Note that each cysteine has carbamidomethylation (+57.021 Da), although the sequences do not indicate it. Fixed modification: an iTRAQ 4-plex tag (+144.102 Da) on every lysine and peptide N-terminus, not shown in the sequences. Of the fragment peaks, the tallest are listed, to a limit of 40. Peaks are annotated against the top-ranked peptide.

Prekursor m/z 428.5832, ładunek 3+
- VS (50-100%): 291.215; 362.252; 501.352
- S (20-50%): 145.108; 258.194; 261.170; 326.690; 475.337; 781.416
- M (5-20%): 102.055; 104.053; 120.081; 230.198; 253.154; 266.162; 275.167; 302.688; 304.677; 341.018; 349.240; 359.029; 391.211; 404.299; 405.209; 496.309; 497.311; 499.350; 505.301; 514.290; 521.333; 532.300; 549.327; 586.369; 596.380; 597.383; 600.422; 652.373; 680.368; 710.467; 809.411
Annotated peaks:
m/z 102.055: imm. E
m/z 104.053: imm. M
m/z 120.081: imm. F
m/z 145.108: intact tag
m/z 266.162: b3-H2O^2
m/z 275.167: b3^2
m/z 291.215: y1
m/z 362.252: y2
m/z 405.209: b5^2
m/z 475.337: y3
m/z 521.333: a3
m/z 532.300: b3-NH3
m/z 549.327: b3
m/z 586.369: y4-H2O
m/z 652.373: a4
m/z 680.368: b4
m/z 781.416: a5
m/z 809.411: b5
Sequence: RFTMELAK
Posterior probability: 99%
Runners-up: none in contention
Calculated monoisotopic mass: 1282.7311 Da; Intensity explained: 55%; Source protein: Glutamate dehydrogenase 1, mitochondrial (Glud1, P26443); Protein positions: 204-211

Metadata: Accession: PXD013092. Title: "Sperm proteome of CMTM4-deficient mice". Sample from Mus musculus. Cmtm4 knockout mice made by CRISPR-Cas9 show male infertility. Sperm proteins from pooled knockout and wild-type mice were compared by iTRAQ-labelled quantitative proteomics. Recorded for this sample: material: sperm; itraq mix: Cmtm4 knockout and wild type. Enzyme: trypsin. Acquisition was done on Q Exactive.